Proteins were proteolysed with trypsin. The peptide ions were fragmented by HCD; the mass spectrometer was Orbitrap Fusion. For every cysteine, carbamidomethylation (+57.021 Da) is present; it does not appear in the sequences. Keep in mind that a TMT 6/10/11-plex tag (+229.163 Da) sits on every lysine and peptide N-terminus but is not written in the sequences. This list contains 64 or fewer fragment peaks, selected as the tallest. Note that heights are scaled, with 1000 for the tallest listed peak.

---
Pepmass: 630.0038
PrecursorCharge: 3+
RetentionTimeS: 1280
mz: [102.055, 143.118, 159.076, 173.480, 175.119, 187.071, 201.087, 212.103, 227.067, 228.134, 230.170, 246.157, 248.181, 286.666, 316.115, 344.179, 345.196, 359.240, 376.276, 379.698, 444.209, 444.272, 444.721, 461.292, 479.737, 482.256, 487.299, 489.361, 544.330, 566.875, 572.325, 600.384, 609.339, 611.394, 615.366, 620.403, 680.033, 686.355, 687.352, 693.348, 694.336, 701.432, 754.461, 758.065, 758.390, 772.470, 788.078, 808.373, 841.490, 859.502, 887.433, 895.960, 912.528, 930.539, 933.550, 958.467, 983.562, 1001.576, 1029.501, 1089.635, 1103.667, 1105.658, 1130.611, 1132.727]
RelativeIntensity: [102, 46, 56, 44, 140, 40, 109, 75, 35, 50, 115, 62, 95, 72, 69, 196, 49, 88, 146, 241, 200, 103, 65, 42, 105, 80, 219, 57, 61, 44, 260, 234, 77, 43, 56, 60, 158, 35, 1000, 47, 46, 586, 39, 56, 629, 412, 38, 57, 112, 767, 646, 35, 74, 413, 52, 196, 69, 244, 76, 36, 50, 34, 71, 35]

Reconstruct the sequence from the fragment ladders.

From precursor m/z 630.0038 and charge 3+, the neutral mass comes to 1886.990 Da.

For the y series, read from the C-terminus and start from water plus a proton (19.018):
y1 175.119: +156.101 = R
y2 246.157: +71.038 = A
y3 359.240: +113.083 = L/I
y4 487.299: +128.059 = Q
y5 600.384: +113.085 = L/I
y6 701.432: +101.048 = T
y7 772.470: +71.038 = A
y8 859.502: +87.032 = S
y9 930.539: +71.037 = A
y10 1001.576: +71.037 = A
y11 1130.611: +129.035 = E
From the last y ion to the intact peptide (MH+): 757.39 = an open gap

With a proton (1.007) as the starting point, the b ladder from the N-terminus reads:
b1 345.196: +344.189 = D with the terminal +229.16
b3 572.325: +227.129 = perhaps A + R, or L/I + N, or Q + V (order unknown)
b4 687.352: +115.027 = D
b5 758.390: +71.038 = A
b6 887.433: +129.043 = E
b7 958.467: +71.034 = A
b8 1029.501: +71.034 = A

What the steps support is D{227.129}DAEAASATLQLAR; they leave the rest open. Mass does not tell L from I, so L stands for either.

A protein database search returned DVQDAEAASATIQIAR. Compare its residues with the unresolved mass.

227.129: VQ, 227.127 by calculation
The peptide's calculated mass is 1886.990 Da.

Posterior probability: 99%
Labelled peaks:
y1: 175.119
y2: 246.157
y3: 359.240
y4: 487.299
y5: 600.384
y6: 701.432
y7: 772.470
y8: 859.502
y9: 930.539
y10: 1001.576
y11: 1130.611
y14^3+: 482.256
b1: 345.196
b3: 572.325
b4: 687.352
b5: 758.390
b6: 887.433
b7: 958.467
b8: 1029.501
y7-H2O: 754.461
y8-H2O: 841.490
y9-H2O: 912.528
y10-H2O: 983.562
a3: 544.330
internal-AS: 159.076
internal-DA: 187.071
internal-AE: 201.087
internal-VQ: 228.134
internal-DAE: 316.115
E immonium: 102.055
whole tag: 230.170